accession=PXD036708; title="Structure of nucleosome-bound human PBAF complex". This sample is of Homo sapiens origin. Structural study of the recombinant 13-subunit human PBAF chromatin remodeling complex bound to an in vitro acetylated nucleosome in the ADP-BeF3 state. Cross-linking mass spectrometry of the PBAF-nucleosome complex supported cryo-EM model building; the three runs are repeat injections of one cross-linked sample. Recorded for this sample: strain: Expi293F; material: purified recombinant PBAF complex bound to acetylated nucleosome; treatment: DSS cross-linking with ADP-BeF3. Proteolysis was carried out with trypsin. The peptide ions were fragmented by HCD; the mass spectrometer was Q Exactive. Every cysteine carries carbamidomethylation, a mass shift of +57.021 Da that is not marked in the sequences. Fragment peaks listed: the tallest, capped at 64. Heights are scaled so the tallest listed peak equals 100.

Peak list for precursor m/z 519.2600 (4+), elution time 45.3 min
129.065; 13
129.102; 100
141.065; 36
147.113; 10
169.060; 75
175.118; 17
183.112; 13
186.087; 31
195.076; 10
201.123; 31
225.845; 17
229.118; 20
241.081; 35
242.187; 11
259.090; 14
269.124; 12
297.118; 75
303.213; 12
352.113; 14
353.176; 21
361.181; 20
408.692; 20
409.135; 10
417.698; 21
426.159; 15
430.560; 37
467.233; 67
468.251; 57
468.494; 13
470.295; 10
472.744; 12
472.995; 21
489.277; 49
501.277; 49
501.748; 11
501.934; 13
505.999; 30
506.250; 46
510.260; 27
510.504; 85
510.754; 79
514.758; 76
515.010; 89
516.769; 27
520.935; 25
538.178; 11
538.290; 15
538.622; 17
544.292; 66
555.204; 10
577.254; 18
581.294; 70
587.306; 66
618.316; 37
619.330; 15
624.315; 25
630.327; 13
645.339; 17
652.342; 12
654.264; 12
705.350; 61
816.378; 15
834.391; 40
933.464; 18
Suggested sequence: EGQEEVLKEVVESEGERK (99%)
Modified residues: none
Theoretical neutral mass: 2073.0226 Da
Precursor error: -5.6 ppm
Explained intensity: 69%
Cleavages seen: 15 of 17
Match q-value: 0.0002
Neutral mass: 2073.011 Da
Stretches of unproven order: E1-G2, G15-E16
Labelled peaks: y1-H2O (129.10); y1 (147.11); b2-H2O (169.06); internal GQ (186.09); internal EV-CO (201.12); internal EV (229.12); internal EE-H2O (241.08); internal LK (242.19); internal EE (259.09); b3-H2O (297.12); y2 (303.21); y6++ (353.18); y7-H2O++ (408.69); y7++ (417.70); b4-H2O (426.16); y11+++ (430.56); y8++ (467.23); y12+++ (468.25); internal EVLK (470.30); y16++++ (472.74); y16++++ 13C (473.00); y4 (489.28); y13+++ (501.28); precursor-H2O++++ (514.76); precursor-NH3++++ (515.01); y9++ (516.77); y14+++ (544.29); b5-H2O (555.20); y10++ (581.29); y15+++ (587.31); y5 (618.32); y11++ (645.34); b6-H2O (654.26); y6 (705.35); y7-H2O (816.38); y7 (834.39); y8 (933.46)